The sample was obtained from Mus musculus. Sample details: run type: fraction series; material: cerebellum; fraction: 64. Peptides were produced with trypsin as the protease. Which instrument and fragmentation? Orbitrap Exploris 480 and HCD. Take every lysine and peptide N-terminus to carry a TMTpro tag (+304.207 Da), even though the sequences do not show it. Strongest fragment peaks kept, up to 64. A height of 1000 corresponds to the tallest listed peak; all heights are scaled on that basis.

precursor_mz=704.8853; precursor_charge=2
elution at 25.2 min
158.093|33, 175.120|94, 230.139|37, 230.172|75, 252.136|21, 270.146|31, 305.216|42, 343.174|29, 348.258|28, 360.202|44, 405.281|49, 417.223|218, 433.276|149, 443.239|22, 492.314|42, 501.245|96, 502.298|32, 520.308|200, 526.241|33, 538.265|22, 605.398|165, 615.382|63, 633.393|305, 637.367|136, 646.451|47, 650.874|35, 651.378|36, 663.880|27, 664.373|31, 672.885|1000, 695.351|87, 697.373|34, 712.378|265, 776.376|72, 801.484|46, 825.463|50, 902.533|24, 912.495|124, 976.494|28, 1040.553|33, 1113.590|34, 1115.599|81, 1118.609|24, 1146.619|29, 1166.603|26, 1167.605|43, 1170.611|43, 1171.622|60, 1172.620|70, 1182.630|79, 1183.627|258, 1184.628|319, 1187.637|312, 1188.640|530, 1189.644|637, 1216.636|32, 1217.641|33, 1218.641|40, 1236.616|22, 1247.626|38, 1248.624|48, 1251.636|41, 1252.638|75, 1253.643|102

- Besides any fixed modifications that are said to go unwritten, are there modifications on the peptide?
  Yes. Modification entry: oxidation on M7.

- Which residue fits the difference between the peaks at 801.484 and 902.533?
  Spacing 101.049 -> threonine (T), residue mass 101.048.

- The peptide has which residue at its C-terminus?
  Arginine, i.e. R.

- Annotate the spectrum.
  y1+ +R 175.12
y3+ +NA 360.20
y7+ 776.38
y9+ +SI 976.49
b1+ +Q 433.28
b2+ +S 520.31
b3+ +I 633.39
b5+ +PA 801.48
b6+ +T 902.53
y1-NH3+ 158.09
y3-NH3+ 343.17
y4-CH4SO+ 443.24
y7-CH4SO+ 712.38
y8-CH4SO+ 825.46
y9-CH4SO+ 912.50
b2-H2O+ 502.30
b3-H2O+ 615.38
b9-H2O+ 1216.64
a1+ 405.28
a2+ 492.31
a3+ 605.40
prec-CH4SO++ 672.89
internal PAT-H2O 252.14
internal PAT 270.15
whole tag 305.22
b9-H2O+ iso1 1217.64
b9-H2O+ iso2 1218.64

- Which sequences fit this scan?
    QSIPATM(ox)NAR [confident]